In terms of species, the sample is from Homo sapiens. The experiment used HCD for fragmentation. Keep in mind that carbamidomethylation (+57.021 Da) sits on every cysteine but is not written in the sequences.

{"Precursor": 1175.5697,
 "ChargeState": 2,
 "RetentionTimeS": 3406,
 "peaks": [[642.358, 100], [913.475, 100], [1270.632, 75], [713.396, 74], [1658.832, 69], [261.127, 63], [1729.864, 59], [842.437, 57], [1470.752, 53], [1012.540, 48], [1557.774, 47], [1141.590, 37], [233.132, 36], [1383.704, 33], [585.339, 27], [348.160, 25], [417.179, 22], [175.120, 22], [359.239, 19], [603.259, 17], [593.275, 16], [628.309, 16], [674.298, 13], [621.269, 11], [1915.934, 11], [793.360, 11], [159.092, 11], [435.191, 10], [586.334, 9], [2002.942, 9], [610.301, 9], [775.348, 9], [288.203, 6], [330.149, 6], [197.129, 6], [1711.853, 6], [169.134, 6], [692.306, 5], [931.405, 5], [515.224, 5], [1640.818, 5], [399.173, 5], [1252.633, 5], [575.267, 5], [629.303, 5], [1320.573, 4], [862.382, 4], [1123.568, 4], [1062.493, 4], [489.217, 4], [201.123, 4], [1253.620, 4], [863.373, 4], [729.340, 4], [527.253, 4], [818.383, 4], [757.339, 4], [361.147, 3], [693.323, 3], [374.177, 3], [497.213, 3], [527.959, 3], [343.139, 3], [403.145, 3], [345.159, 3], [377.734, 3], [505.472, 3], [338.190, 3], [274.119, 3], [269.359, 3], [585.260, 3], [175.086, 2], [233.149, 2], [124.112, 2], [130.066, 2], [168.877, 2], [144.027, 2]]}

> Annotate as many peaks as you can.
m/z 175.120: y1 +R
m/z 288.203: y2 +L
m/z 359.239: y3 +A
m/z 585.339: y5 +PE
m/z 642.358: y6 +G
m/z 713.396: y7 +A
m/z 842.437: y8 +E
m/z 913.475: y9 +A
m/z 1012.540: y10 +V
m/z 1141.590: y11 +E
m/z 1270.632: y12 +E
m/z 1383.704: y13 +I
m/z 1470.752: y14 +S
m/z 1557.774: y15 +S
m/z 1658.832: y16 +T
m/z 1729.864: y17 +A
m/z 1915.934: y18 +W
m/z 261.127: b2 +M[Oxidation]L
m/z 348.160: b3 +S
m/z 435.191: b4 +S
m/z 621.269: b5 +W
m/z 692.306: b6 +A
m/z 793.360: b7 +T
m/z 1123.568: y11-H2O
m/z 1252.633: y12-H2O
m/z 1253.620: y12-NH3
m/z 1640.818: y16-H2O
m/z 1711.853: y17-H2O
m/z 197.129: b2-CH4SO
m/z 330.149: b3-H2O
m/z 417.179: b4-H2O
m/z 603.259: b5-H2O
m/z 628.309: b6-CH4SO
m/z 674.298: b6-H2O
m/z 775.348: b7-H2O
m/z 862.382: b8-H2O
m/z 1062.493: b10-H2O
m/z 1320.573: b12-H2O
m/z 233.132: a2
m/z 593.275: a5
m/z 201.123: int. LS
m/z 274.119: int. SW
m/z 345.159: int. SWA
m/z 159.092: immonium W

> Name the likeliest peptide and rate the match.
M[Oxidation]LSSWATSSIEEVAEAGPEALR, very high

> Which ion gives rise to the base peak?
m/z: 642.358 | Ion: y6 | Description: the last 6 residues (GPEALR), charge 1+

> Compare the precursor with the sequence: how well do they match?
Error +3.8 ppm vs. calculated m/z 1175.5652.

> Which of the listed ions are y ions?
y1, y2, y3, y5, y6, y7, y8, y9, y10, y11, y12, y13, y14, y15, y16, y17 and y18.